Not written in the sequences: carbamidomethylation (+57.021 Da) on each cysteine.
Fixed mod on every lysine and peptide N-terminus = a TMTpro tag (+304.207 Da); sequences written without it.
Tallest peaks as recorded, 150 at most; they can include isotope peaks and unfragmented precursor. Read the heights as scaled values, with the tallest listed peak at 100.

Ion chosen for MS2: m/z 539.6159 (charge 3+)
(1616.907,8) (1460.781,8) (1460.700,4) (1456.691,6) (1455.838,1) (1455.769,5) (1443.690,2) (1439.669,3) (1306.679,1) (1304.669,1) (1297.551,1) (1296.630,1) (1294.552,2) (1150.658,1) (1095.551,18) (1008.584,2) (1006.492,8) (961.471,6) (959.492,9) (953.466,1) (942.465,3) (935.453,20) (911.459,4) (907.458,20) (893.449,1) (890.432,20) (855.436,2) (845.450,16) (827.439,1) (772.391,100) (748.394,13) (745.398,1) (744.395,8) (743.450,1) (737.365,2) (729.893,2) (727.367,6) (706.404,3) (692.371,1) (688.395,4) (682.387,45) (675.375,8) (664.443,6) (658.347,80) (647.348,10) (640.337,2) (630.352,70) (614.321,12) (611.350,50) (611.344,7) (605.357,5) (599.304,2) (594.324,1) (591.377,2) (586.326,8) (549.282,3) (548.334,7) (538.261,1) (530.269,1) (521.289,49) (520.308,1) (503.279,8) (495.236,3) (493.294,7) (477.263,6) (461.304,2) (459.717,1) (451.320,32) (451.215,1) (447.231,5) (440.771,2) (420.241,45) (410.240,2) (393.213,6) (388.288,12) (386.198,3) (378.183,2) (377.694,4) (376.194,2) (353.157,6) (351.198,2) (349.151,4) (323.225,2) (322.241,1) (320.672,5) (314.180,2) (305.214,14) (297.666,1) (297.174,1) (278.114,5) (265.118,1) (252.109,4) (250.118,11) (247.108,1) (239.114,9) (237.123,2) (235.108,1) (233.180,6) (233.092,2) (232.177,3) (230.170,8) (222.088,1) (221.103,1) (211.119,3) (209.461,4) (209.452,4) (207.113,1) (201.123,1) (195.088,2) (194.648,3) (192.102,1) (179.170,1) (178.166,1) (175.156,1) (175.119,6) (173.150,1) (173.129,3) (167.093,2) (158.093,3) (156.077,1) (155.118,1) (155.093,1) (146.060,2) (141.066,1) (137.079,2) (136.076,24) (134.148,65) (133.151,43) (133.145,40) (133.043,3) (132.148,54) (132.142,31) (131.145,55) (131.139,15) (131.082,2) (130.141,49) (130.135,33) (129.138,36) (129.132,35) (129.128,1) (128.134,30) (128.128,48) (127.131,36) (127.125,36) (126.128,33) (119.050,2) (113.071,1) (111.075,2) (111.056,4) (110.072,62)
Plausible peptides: {"DTHNYACK": 0.99}
Mods: only the fixed ones
Formula: C57[13C]14H111N15[15N]4O21S
Monoisotopic mass: 1615.8274 Da
Intensity explained: 81%
Bond coverage: 7 of 7
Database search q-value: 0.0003
Measured neutral mass: 1615.826 Da
Stretches of unproven order: none
Assignments: 451.320 is y1 | 611.350 is y2 | 682.387 is y3 | 845.450 is y4 | 959.492 is y5 | 599.304 is y7²⁺ | 420.241 is b1 | 521.289 is b2 | 658.347 is b3 | 772.391 is b4 | 935.453 is b5 | 1006.492 is b6 | 594.324 is y2-NH3 | 297.666 is y2-NH3²⁺ | 827.439 is y4-H2O | 942.465 is y5-NH3 | 503.279 is b2-H2O | 640.337 is b3-H2O | 320.672 is b3-H2O²⁺ | 377.694 is b4-H2O²⁺ | 378.183 is b4-NH3²⁺ | 459.717 is b5-NH3²⁺ | 495.236 is b6-NH3²⁺ | 493.294 is a2 | 630.352 is a3 | 744.395 is a4 | 907.458 is a5 | 207.113 is YA-CO internal | 211.119 is TH-CO internal | 221.103 is TH-H2O internal | 235.108 is YA internal | 239.114 is TH internal | 250.118 is NY-CO internal | 252.109 is HN internal | 278.114 is NY internal | 349.151 is NYA internal | 353.157 is THN internal | 110.072 is imm(H) | 133.043 is imm(C(cam)) | 136.076 is imm(Y) | 305.214 is cleaved tag | 126.128 is tag reporter | 127.125 is tag reporter | 127.131 is tag reporter | 128.128 is tag reporter | 128.134 is tag reporter | 129.128 is tag reporter | 129.132 is tag reporter | 129.138 is tag reporter | 130.135 is tag reporter | 130.141 is tag reporter | 131.139 is tag reporter | 131.145 is tag reporter | 132.142 is tag reporter | 132.148 is tag reporter | 133.145 is tag reporter | 133.151 is tag reporter | 134.148 is tag reporter | 111.075 is imm(H) 13C | 137.079 is imm(Y) 13C | 745.398 is a4 13C

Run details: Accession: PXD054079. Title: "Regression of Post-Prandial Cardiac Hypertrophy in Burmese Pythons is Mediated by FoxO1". Material from Python bivittatus was analysed. Sample conditions: material: heart ventricle tissue; mixed: pooled feeding timepoints (TMT multiplex). Proteins were proteolysed with trypsin. Mass spectrometer used: Q Exactive HF-X. Processing: isotope clusters collapsed and converted to charge 1; other peaks left as measured.